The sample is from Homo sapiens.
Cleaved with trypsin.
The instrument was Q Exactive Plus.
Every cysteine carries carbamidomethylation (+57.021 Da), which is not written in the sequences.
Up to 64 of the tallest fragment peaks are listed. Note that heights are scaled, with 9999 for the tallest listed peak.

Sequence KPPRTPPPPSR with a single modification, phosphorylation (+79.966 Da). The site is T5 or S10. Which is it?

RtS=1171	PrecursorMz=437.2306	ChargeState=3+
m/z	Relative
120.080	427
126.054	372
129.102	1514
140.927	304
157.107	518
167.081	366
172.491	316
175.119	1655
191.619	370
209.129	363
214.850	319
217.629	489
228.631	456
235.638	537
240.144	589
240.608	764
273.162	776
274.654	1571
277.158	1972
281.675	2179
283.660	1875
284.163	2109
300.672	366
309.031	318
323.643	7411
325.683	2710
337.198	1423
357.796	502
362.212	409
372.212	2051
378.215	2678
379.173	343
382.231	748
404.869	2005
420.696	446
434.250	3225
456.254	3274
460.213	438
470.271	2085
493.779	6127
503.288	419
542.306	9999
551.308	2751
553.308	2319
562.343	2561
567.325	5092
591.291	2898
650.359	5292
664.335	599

The evidence from y6²⁺ at 325.683, y4 at 456.254 and y6 at 650.359 fits T5 and not S10. So it is T5: KPPRT[Phospho]PPPPSR.

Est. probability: 0.99
What each peak is: 157.107 = y1-H2O; 175.119 = y1; 209.129 = b2-NH3; 228.631 = y4²⁺; 277.158 = y5²⁺; 281.675 = b5-H3PO4²⁺; 325.683 = y6²⁺; 456.254 = y4; 493.779 = y9-H3PO4²⁺; 542.306 = y10-H3PO4²⁺; 553.308 = y5; 562.343 = b5-H3PO4; 591.291 = y10²⁺; 650.359 = y6